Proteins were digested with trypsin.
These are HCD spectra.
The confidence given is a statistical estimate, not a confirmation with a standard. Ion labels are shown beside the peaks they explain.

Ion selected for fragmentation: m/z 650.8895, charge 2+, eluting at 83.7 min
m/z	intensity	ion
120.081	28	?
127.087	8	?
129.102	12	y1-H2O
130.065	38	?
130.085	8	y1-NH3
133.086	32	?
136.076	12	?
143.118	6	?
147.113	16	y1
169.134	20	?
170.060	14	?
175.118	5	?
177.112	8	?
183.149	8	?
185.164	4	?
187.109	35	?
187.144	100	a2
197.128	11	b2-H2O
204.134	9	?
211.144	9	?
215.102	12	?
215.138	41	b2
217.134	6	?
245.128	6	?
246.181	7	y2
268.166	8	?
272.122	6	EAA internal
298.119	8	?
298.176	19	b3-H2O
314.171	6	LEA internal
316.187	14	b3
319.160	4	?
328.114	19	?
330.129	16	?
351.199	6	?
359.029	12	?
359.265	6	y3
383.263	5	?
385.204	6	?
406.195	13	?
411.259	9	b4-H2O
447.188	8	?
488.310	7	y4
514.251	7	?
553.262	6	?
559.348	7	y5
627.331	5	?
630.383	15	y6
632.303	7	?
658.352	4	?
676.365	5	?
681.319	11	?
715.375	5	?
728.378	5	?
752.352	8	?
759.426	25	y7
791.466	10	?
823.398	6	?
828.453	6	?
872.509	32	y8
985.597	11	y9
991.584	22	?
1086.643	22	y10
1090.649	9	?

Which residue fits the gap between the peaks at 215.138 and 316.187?
Spacing 101.049 -> threonine (T), residue mass 101.048.

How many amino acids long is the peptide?
Residue count: 12.

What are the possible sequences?
TLTLLEAAELVK
Conf.: 99%

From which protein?
50S ribosomal protein L12 (rpl12, A0A6B7II65, Scytosiphon promiscuus), residues 14 to 25.

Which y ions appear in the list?
y1, y2, y3, y4, y5, y6, y7, y8, y9 and y10.

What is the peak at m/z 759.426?
What appears at m/z 759.426 is y7, namely the last 7 residues (EAAELVK), charge 1+.